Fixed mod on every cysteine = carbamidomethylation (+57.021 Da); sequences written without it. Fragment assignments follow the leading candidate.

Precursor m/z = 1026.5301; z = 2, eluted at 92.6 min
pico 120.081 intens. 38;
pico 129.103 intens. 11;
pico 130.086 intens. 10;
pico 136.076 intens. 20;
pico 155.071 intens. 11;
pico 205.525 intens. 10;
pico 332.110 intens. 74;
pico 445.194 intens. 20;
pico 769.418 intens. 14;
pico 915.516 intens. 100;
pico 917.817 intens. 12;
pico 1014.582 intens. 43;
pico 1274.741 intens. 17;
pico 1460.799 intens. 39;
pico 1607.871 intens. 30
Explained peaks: y8 = 915.516, y9 +V = 1014.582, y11 +FI = 1274.741, y13 +GE = 1460.799, y14 +F = 1607.871, b3 +SDE = 332.110, b4 +I = 445.194, y1-H2O = 129.103, y1-NH3 = 130.086, Imm-F = 120.081
What it could be:
* SDEIFGEFIVPEKAETLK	probable
Elemental formula: C94H146N20O31 | Explained intensity: 85% | Cleavages seen: 6 of 17 | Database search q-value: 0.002 | Observed mass: 2051.046 Da | Termini: one end was not made by the enzyme | Order not shown by the fragments: S1-E3, G6-E7, F8-I9, P11-K18

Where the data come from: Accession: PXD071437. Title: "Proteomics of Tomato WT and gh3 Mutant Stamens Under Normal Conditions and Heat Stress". The biological source of the sample is Solanum lycopersicum. Recorded for this sample: strain: Micro-Tom; material: stamens from 10 mm floral buds. The protease used was trypsin. Run on Q Exactive.